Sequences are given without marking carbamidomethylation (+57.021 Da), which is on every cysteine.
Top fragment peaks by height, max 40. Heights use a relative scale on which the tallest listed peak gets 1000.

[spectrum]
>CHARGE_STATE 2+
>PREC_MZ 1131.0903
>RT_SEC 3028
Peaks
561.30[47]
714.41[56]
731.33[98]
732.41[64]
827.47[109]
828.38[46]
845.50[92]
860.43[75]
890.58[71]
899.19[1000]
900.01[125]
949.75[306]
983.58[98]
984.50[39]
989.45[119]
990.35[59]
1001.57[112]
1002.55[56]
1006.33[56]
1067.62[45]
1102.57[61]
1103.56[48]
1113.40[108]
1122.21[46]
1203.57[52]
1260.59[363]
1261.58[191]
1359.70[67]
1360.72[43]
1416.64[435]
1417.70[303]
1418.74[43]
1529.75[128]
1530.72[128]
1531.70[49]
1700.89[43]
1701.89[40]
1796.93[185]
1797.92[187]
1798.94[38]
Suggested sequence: YLTPGLIGSVGTLEEGIQEER
Estimated confidence: more likely than not, 75%
Other possibilities: YLTPGLISGVGTLEEGIQEER (less likely, 15%)
Peak annotations, taking the likeliest candidate: 561.30 (y(4)), 714.41 (y(6)-NH3), 731.33 (y(6)), 860.43 (y(7)), 983.58 (b(10)-H2O), 984.50 (b(10)-H2O iso1), 989.45 (y(8)), 990.35 (y(8) iso1), 1001.57 (b(10)), 1002.55 (b(10) iso1), 1102.57 (y(9)), 1103.56 (y(9) iso1), 1122.21 (prec-H2O++), 1203.57 (y(10)), 1260.59 (y(11)), 1261.58 (y(11) iso1), 1359.70 (y(12)), 1360.72 (y(12) iso1), 1700.89 (b(17)), 1701.89 (b(17) iso1)

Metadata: Sample details: run type: standard; material: synthetic tryptic peptide pool. Instrument = Orbitrap Fusion ETD; fragmentation = CID. Fragments were measured at unit resolution, so match them within 0.5 m/z. Source: synthetic peptides.